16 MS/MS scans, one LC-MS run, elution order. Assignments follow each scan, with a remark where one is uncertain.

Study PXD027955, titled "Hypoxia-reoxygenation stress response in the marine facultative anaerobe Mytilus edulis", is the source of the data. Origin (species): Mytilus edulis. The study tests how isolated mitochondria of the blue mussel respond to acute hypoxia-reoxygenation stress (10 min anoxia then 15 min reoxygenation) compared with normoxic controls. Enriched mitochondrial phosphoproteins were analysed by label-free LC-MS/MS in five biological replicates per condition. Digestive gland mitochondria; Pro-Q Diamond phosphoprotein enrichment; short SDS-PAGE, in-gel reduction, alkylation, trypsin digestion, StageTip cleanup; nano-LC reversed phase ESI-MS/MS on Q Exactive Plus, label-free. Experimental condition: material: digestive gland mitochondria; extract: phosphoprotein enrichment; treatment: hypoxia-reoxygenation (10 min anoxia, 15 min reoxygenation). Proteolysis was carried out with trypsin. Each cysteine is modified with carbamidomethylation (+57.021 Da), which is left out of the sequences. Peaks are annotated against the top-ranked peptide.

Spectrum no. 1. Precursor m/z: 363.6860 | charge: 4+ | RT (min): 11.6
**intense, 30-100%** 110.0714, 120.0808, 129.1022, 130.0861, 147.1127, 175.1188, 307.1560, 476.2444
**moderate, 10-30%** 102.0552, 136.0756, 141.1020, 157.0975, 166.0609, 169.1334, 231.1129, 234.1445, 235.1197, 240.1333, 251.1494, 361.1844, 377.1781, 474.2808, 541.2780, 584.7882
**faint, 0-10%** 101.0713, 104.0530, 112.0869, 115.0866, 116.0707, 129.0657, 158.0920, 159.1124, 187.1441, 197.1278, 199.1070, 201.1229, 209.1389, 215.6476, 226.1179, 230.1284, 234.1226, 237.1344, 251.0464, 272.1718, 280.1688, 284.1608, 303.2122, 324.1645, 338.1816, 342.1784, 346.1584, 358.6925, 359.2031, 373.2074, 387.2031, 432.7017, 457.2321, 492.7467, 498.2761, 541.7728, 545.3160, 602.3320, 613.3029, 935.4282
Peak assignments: 147.1127: y1; 234.1445: y2; 457.2321: y8++; 492.7467: y9++; 541.2780: y10++; 361.1844: y10+++; 584.7882: y11++; 284.1608: b3; 129.1022: y1-H2O; 130.0861: y1-NH3; 157.0975: a2; 102.0552: imm(E); 110.0714: imm(H); 112.0869: imm(R-NH3)
Peptide call: SPVSPAHRDEAASK
Estimated confidence: 90%
Also possible: none

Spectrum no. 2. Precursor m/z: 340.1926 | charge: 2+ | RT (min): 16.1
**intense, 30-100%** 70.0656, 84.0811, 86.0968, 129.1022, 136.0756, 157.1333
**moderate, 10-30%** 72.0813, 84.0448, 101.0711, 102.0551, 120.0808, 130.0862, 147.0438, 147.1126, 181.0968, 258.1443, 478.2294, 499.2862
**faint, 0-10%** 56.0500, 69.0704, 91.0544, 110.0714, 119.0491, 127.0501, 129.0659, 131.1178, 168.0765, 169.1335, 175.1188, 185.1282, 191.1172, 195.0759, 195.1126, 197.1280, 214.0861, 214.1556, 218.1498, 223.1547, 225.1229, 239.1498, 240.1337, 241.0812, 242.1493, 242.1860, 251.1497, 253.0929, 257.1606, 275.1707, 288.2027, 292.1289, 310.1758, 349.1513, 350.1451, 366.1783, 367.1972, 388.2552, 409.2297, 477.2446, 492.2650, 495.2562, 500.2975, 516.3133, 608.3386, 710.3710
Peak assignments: nothing assigned
Peptide call: unknown

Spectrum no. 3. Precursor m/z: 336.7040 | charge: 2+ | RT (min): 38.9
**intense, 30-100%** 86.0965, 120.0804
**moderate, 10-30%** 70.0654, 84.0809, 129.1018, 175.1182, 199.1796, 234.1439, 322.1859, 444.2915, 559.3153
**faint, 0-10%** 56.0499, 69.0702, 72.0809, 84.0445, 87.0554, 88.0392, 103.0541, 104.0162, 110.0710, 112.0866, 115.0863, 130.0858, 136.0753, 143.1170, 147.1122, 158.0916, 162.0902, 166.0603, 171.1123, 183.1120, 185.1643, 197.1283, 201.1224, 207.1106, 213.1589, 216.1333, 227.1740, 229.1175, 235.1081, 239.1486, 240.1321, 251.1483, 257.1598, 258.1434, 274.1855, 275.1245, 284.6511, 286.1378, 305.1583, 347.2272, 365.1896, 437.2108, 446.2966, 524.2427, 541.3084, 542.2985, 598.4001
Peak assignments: nothing assigned
Peptide call: not identified

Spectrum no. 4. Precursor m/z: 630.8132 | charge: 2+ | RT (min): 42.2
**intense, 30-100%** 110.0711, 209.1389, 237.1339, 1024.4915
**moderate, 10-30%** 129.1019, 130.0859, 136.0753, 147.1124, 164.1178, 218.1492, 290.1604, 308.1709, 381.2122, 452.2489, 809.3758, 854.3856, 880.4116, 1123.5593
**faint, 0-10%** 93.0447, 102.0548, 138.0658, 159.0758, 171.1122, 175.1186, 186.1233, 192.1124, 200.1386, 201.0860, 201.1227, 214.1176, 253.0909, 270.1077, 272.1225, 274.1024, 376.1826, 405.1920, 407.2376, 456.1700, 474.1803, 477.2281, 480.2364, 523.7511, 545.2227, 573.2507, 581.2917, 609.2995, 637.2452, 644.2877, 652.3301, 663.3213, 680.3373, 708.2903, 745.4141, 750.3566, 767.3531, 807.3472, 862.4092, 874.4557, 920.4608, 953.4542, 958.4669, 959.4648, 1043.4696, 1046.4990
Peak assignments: 147.1124: y1; 376.1826: y3; 477.2281: y4; 663.3213: y6; 750.3566: y7; 920.4608: y9; 129.1019: y1-H2O; 130.0859: y1-NH3; 767.3531: b8-NH3; 102.0548: imm(E)
Peptide call: NPEGLSSVTNDK
Estimated confidence: 60%
Also possible: none

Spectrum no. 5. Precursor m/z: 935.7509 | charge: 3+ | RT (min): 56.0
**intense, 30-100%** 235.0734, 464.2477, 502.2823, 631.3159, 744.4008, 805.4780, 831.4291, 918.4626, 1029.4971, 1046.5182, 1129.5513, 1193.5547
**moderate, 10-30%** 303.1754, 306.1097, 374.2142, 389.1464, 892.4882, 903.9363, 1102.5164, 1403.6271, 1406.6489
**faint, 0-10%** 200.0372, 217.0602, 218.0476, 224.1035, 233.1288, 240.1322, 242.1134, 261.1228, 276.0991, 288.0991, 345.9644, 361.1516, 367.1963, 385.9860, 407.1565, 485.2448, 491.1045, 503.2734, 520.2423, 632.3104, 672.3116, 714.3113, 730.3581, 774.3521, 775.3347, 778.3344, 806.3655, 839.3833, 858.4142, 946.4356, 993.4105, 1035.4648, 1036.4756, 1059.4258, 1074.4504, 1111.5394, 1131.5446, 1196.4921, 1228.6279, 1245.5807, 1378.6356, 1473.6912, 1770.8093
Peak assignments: nothing assigned
Peptide call: no confident match

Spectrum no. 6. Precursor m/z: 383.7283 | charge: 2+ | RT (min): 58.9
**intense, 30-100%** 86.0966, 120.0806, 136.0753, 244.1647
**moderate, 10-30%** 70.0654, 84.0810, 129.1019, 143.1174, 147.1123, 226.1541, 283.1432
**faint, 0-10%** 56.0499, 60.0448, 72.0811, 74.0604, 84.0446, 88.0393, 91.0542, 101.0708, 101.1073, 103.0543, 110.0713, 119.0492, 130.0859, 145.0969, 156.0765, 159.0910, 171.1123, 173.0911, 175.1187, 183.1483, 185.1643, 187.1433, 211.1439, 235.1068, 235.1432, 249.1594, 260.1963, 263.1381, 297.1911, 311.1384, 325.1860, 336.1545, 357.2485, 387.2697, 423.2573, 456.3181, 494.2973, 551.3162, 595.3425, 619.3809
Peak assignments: 147.1123: y1; 260.1963: y2; 423.2573: y3; 494.2973: y4; 595.3425: y5; 171.1123: b2; 129.1019: y1-H2O; 130.0859: y1-NH3; 325.1860: b4-H2O; 143.1174: a2; 244.1647: a3; 145.0969: TA-CO internal; 173.0911: TA internal; 235.1068: AY internal; 336.1545: TAY internal; 74.0604: imm(T); 84.0810: imm(K-NH3); 86.0966: imm(L/I); 101.1073: imm(K); 136.0753: imm(Y)
Peptide call: GLTAYLK picked at isotope +1
Estimated confidence: 80%
Also possible: none

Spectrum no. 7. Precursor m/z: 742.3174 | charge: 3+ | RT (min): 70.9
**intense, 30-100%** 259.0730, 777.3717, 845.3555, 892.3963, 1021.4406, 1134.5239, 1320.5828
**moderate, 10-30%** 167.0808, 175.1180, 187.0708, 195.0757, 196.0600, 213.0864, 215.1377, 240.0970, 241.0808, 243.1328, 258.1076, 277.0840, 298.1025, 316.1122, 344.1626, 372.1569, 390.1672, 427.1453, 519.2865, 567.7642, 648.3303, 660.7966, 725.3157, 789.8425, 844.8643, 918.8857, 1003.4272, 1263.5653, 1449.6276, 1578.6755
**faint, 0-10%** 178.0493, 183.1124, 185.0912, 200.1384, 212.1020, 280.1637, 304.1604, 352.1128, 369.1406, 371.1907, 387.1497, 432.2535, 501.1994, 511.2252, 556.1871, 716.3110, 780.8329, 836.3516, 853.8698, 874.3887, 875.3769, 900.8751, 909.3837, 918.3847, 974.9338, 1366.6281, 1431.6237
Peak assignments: nothing assigned
Peptide call: no peptide assigned

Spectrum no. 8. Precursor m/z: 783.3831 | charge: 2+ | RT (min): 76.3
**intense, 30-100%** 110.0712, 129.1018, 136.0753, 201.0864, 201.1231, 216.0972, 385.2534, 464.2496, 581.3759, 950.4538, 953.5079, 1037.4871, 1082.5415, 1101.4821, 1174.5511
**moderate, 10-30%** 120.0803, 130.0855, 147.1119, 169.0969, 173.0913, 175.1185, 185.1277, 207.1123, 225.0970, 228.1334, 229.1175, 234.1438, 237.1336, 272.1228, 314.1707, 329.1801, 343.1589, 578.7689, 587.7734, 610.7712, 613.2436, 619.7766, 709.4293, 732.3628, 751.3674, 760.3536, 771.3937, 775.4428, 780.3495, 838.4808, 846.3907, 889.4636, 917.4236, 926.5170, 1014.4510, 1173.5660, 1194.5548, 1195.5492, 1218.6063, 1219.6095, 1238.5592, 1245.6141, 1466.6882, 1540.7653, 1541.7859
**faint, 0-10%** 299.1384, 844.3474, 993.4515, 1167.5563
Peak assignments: nothing assigned
Peptide call: not identified

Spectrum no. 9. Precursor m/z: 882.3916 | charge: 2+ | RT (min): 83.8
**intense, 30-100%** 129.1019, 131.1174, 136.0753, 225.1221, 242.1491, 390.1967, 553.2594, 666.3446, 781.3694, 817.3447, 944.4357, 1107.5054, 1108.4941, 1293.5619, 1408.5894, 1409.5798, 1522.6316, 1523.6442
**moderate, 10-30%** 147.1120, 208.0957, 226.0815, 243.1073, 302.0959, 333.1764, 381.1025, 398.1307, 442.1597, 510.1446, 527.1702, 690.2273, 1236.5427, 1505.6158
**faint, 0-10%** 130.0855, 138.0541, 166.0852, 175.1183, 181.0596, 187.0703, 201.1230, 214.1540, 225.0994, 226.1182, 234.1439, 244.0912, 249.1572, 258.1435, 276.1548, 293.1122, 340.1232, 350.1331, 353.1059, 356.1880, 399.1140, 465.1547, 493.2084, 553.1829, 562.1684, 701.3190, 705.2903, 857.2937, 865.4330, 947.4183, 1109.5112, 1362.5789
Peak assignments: nothing assigned
Peptide call: unknown

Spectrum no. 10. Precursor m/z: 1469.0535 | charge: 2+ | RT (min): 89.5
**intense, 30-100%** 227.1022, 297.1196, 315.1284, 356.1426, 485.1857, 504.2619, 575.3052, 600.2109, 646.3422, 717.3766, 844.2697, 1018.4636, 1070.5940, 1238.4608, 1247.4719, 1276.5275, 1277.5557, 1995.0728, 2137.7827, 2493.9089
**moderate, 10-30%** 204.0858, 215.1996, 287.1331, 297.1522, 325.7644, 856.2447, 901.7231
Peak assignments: nothing assigned
Peptide call: unknown

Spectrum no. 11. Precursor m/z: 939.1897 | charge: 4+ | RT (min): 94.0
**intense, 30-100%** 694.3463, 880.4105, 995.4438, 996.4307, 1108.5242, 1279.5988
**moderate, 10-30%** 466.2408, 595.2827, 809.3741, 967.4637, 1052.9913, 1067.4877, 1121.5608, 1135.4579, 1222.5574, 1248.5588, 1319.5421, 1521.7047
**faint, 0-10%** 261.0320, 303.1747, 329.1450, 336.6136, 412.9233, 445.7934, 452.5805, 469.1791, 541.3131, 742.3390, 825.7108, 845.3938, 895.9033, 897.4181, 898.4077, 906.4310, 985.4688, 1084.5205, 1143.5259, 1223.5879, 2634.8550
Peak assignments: nothing assigned
Peptide call: no confident match

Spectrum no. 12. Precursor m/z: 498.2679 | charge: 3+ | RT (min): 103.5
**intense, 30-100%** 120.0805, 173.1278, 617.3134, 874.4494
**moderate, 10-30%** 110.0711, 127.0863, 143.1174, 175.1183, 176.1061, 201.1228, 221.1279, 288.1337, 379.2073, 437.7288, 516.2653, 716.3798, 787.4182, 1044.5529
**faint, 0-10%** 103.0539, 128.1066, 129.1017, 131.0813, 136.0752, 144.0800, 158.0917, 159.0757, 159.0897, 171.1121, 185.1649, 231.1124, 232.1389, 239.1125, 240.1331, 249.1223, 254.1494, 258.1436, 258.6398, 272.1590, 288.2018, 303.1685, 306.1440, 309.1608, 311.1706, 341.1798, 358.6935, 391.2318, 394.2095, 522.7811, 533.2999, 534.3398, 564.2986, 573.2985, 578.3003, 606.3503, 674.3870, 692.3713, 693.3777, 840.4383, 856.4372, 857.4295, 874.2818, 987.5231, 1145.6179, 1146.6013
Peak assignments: nothing assigned
Peptide call: unassigned

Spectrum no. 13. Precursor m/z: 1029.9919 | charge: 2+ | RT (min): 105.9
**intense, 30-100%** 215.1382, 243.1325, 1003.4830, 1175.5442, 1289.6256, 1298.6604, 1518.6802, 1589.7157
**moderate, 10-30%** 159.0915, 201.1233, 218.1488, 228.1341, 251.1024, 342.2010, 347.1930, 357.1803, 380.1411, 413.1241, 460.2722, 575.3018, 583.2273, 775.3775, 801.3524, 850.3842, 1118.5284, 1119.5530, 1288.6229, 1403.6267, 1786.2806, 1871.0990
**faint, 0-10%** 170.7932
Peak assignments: nothing assigned
Peptide call: not identified

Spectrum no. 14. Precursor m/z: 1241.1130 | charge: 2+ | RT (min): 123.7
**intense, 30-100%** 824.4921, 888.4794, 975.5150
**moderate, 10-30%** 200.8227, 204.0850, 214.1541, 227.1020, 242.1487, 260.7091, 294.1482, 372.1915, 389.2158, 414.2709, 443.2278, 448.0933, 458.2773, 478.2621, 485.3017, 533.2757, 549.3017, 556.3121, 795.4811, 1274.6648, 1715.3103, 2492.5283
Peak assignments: nothing assigned
Peptide call: unassigned

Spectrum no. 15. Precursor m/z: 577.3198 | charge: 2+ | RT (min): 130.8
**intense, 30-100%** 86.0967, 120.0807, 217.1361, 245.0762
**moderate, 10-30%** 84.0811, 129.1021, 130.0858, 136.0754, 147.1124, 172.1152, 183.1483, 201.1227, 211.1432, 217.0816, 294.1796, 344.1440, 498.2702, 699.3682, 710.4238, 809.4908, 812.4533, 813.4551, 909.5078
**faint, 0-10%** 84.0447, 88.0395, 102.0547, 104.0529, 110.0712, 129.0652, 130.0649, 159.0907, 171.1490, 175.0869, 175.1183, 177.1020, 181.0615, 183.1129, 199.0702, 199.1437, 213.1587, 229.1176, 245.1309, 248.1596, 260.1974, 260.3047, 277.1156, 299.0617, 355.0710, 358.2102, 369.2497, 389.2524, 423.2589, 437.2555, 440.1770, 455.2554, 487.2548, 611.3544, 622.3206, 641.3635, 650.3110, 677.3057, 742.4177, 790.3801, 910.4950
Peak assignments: nothing assigned
Peptide call: none found

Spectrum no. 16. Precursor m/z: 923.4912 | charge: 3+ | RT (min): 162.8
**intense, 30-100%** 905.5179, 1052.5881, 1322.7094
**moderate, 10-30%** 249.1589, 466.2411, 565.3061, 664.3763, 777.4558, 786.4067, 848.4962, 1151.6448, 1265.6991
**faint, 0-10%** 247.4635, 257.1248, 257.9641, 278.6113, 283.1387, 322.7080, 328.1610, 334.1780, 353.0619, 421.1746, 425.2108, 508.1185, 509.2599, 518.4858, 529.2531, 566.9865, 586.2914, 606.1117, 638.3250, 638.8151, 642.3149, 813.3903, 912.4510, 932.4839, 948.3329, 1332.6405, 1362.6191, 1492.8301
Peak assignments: nothing assigned
Peptide call: unknown